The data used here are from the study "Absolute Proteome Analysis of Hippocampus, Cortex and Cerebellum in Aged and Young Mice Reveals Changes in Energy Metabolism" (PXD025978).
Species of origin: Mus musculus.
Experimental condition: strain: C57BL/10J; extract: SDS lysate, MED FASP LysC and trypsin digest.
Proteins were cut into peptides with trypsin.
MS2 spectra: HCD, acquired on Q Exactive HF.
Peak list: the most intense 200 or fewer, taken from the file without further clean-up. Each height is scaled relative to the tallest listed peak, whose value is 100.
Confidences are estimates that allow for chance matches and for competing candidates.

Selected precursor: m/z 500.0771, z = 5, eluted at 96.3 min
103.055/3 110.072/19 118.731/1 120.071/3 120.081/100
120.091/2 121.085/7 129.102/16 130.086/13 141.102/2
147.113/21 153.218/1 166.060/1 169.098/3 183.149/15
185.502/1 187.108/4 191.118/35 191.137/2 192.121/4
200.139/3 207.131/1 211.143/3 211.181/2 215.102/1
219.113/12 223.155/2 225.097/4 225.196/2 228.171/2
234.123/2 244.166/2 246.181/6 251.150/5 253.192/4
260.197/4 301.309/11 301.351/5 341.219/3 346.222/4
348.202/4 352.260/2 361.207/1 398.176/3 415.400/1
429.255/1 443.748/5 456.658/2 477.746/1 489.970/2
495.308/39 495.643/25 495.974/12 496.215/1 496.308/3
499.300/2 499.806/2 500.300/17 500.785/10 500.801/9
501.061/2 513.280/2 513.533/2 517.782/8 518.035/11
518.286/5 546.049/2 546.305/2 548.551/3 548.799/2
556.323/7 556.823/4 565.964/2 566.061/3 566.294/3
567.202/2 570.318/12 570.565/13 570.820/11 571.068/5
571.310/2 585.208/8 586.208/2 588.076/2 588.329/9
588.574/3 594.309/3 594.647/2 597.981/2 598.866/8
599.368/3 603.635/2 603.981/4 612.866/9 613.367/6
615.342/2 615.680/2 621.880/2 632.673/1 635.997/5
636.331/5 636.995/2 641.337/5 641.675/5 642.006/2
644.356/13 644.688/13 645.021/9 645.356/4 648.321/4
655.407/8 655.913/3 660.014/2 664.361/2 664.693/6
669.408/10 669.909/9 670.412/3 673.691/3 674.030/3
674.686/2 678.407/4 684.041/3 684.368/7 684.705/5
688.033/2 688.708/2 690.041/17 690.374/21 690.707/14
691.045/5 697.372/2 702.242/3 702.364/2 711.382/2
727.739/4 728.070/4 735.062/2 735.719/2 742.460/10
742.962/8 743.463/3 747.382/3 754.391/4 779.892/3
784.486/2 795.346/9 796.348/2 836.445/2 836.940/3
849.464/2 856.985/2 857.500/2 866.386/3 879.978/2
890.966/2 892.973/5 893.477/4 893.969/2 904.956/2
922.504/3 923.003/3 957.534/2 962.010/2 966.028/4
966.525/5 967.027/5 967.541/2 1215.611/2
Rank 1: FAPLHSMNDLRVPFIRDNLLK [99%]
Chemical formula: C114H182N32O29S
Calculated monoisotopic mass: 2495.3471 Da
Mass error: +0.8 ppm
Share of listed intensity explained: 55%
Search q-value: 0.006
Neutral mass: 2495.349 Da
Order not fixed by the main ion series: F1-A2, N8-D9, L10-D17, N18-L19
Fragment ions:
imm(H): 110.072
imm(F): 120.081
imm(F) iso1: 121.085
y(1)-H2O: 129.102
y(1)-NH3: 130.086
AP-CO internal: 141.102
y(1): 147.113
AP internal: 169.098
PL-CO internal: 183.149
a(2): 191.118
a(2) iso1: 192.121
PL internal: 211.143
b(2): 219.113
LH-CO internal: 223.155
HS internal: 225.097
y(4)^2: 244.166
LH internal: 251.150
y(2): 260.197
NLL internal: 341.219
PLH internal: 348.202
y(12)^3: 495.308
y(12)^3 iso1: 495.643
y(12)^3 iso2: 495.974
y(12)^3 iso3: 496.308
RVPF internal: 500.300
y(10)-H2O^2: 598.866
y(10)-H2O^2 iso1: 599.368
y(15)^3: 615.342
y(15)^3 iso1: 615.680
y(16)^3: 644.356
y(16)^3 iso1: 644.688
y(16)^3 iso2: 645.021
y(16)^3 iso3: 645.356
y(17)^3: 690.041
y(17)^3 iso1: 690.374
y(17)^3 iso2: 690.707
y(17)^3 iso3: 691.045
y(18)^3: 727.739
y(18)^3 iso1: 728.070
y(12)^2: 742.460
y(12)^2 iso1: 742.962
y(12)^2 iso2: 743.463
y(14)^2: 856.985
y(15)^2: 922.504
y(15)^2 iso1: 923.003
y(16)^2: 966.028
y(16)^2 iso1: 966.525
y(16)^2 iso2: 967.027